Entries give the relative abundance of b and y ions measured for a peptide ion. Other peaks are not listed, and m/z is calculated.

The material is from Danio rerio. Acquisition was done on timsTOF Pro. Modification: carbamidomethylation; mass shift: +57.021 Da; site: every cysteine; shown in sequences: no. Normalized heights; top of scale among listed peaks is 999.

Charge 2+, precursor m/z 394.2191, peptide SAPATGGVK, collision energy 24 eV
1) (246.181,156) <y2>
2) (303.203,328) <y3>
3) (327.166,195) <b4>
4) (360.224,371) <y4>
5) (461.272,691) <y5>
6) (532.309,882) <y6>
7) (629.362,999) <y7>
8) (700.399,43) <y8>

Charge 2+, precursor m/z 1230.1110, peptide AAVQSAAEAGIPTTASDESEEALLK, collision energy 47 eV
1) (260.197,197) <y2>
2) (370.208,283) <b4>
3) (373.281,178) <y3>
4) (444.318,135) <y4>
5) (457.241,230) <b5>
6) (528.278,264) <b6>
7) (573.361,192) <y5>
8) (599.315,274) <b7>
9) (702.403,144) <y6>
10) (728.357,528) <b8>
11) (789.435,360) <y7>
12) (799.394,298) <b9>
13) (856.416,461) <b10>
14) (918.478,110) <y8>
15) (969.500,999) <b11>
16) (1033.505,173) <y9>
17) (1066.553,48) <b12>
18) (1120.537,283) <y10>
19) (1167.600,96) <b13>
20) (1191.574,120) <y11>
21) (1268.648,43) <b14>
22) (1292.622,168) <y12>
23) (1490.722,178) <y14>
24) (1660.828,48) <y16>

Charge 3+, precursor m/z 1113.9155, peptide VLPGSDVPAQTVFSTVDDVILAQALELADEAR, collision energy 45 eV
1) (246.156,288) <y2>
2) (375.199,779) <y3>
3) (490.226,728) <y4>
4) (558.288,999) <y10(2+)>
5) (561.263,186) <y5>
6) (668.361,643) <b7>
7) (674.347,186) <y6>
8) (803.389,423) <y7>
9) (836.451,152) <b9>
10) (916.473,169) <y8>
11) (964.510,423) <b10>
12) (987.511,406) <y9>
13) (1115.569,372) <y10>
14) (1186.606,406) <y11>
15) (1188.618,863) <y22(2+)>

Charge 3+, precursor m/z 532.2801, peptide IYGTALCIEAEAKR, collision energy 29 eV
1) (277.155,125) <b2>
2) (334.176,555) <b3>
3) (374.251,943) <y3>
4) (408.732,694) <y7(2+)>
5) (488.748,777) <y8(2+)>
6) (503.294,527) <y4>
7) (506.261,139) <b5>
8) (545.290,888) <y9(2+)>
9) (574.331,805) <y5>
10) (580.808,638) <y10(2+)>
11) (631.332,513) <y11(2+)>
12) (659.843,999) <y12(2+)>
13) (703.373,527) <y6>
14) (741.375,624) <y13(2+)>
15) (779.376,139) <b7>
16) (816.457,166) <y7>
17) (976.488,708) <y8>
18) (1089.572,291) <y9>
19) (1160.609,125) <y10>

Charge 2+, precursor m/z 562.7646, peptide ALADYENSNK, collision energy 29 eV
1) (348.188,845) <y3>
2) (462.231,999) <y4>
3) (591.273,768) <y5>
4) (754.337,169) <y6>
5) (869.364,907) <y7>
6) (940.401,983) <y8>
7) (1053.485,522) <y9>

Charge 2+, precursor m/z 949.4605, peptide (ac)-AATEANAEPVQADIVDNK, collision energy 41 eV
1) (261.156,508) <y2>
2) (286.140,433) <b3>
3) (376.183,400) <y3>
4) (415.182,691) <b4>
5) (475.251,533) <y4>
6) (486.219,999) <b5>
7) (588.335,241) <y5>
8) (600.262,566) <b6>
9) (671.299,400) <b7>
10) (703.362,375) <y6>
11) (774.399,266) <y7>
12) (800.342,325) <b8>
13) (902.458,75) <y8>
14) (1001.526,92) <y9>
15) (1098.579,541) <y10>
16) (1227.622,241) <y11>
17) (1298.659,275) <y12>
18) (1412.702,75) <y13>
19) (1483.739,166) <y14>

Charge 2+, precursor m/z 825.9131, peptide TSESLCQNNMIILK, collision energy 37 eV
1) (189.087,467) <b2>
2) (260.197,999) <y2>
3) (318.130,271) <b3>
4) (373.281,608) <y3>
5) (405.162,304) <b4>
6) (486.365,271) <y4>
7) (518.246,293) <b5>
8) (617.405,228) <y5>
9) (678.276,413) <b6>
10) (731.448,261) <y6>
11) (845.491,206) <y7>
12) (920.378,119) <b8>
13) (973.550,554) <y8>
14) (1133.581,195) <y9>
15) (1278.545,510) <b11>

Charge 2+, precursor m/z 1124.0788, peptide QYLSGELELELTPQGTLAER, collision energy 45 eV
1) (304.162,903) <y2>
2) (375.199,479) <y3>
3) (488.283,547) <y4>
4) (492.245,561) <b4>
5) (646.352,547) <y6>
6) (678.309,766) <b6>
7) (774.410,137) <y7>
8) (791.393,534) <b7>
9) (871.463,999) <y8>
10) (920.436,588) <b8>
11) (972.511,671) <y9>
12) (1033.520,452) <b9>
13) (1085.595,123) <y10>
14) (1214.638,123) <y11>

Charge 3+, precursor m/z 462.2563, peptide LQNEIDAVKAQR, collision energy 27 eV
1) (242.150,164) <b2>
2) (251.658,282) <y4(2+)>
3) (301.193,178) <y5(2+)>
4) (303.178,98) <y2>
5) (336.711,170) <y6(2+)>
6) (356.193,92) <b3>
7) (374.215,999) <y3>
8) (394.225,571) <y7(2+)>
9) (450.767,473) <y8(2+)>
10) (485.235,122) <b4>
11) (502.310,963) <y4>
12) (506.277,98) <b9(2+)>
13) (515.288,98) <y9(2+)>
14) (572.309,372) <y10(2+)>
15) (598.320,65) <b5>
16) (601.378,672) <y5>
17) (636.339,101) <y11(2+)>
18) (672.415,312) <y6>
19) (713.346,190) <b6>
20) (787.442,797) <y7>
21) (900.526,282) <y8>
22) (1011.547,95) <b9>
23) (1029.569,116) <y9>
24) (1143.612,39) <y10>

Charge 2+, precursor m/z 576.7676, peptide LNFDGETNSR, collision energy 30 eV
1) (228.134,468) <b2>
2) (375.203,245) <b3>
3) (376.194,475) <y3>
4) (477.242,866) <y4>
5) (490.230,272) <b4>
6) (606.284,189) <y5>
7) (663.306,517) <y6>
8) (778.333,601) <y7>
9) (891.384,328) <b8>
10) (925.401,999) <y8>
11) (1039.444,426) <y9>

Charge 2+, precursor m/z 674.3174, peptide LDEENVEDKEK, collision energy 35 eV
1) (229.118,362) <b2>
2) (358.161,103) <b3>
3) (404.250,293) <y3>
4) (487.203,353) <b4>
5) (519.277,999) <y4>
6) (601.246,103) <b5>
7) (648.320,284) <y5>
8) (700.315,215) <b6>
9) (747.388,327) <y6>
10) (829.357,77) <b7>
11) (861.431,534) <y7>
12) (990.474,284) <y8>
13) (1072.479,95) <b9>
14) (1119.516,456) <y9>
15) (1234.543,172) <y10>

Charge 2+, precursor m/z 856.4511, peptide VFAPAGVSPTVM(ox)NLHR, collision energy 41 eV
1) (247.144,429) <b2>
2) (318.181,390) <b3>
3) (415.234,515) <b4>
4) (425.262,414) <y3>
5) (486.271,70) <b5>
6) (539.305,546) <y4>
7) (543.293,999) <b6>
8) (642.361,86) <b7>
9) (686.340,297) <y5>
10) (729.393,382) <b8>
11) (886.456,148) <y7>
12) (1070.541,133) <y9>
13) (1169.609,500) <y10>
14) (1226.631,211) <y11>
15) (1394.721,164) <y13>
16) (1400.724,101) <b14>

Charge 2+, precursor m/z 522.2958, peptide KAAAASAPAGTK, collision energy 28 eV
1) (248.160,391) <y2>
2) (271.176,67) <b3>
3) (305.182,439) <y3>
4) (342.214,203) <b4>
5) (376.219,236) <y4>
6) (413.251,277) <b5>
7) (473.272,999) <y5>
8) (544.309,526) <y6>
9) (571.320,338) <b7>
10) (631.341,135) <y7>
11) (668.373,196) <b8>
12) (702.378,952) <y8>
13) (739.410,61) <b9>
14) (773.415,162) <y9>
15) (796.431,74) <b10>
16) (844.452,351) <y10>
17) (897.479,277) <b11>
18) (915.489,317) <y11>

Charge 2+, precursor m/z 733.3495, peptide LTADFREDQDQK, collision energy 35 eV
1) (215.139,139) <b2>
2) (275.171,708) <y2>
3) (390.198,999) <y3>
4) (401.203,902) <b4>
5) (518.257,930) <y4>
6) (548.271,278) <b5>
7) (633.284,513) <y5>
8) (704.373,624) <b6>
9) (762.326,416) <y6>
10) (833.415,416) <b7>
11) (918.428,416) <y7>
12) (948.442,611) <b8>
13) (1065.496,860) <y8>
14) (1076.501,638) <b9>
15) (1180.523,125) <y9>
16) (1191.528,971) <b10>
17) (1251.560,236) <y10>
18) (1319.586,541) <b11>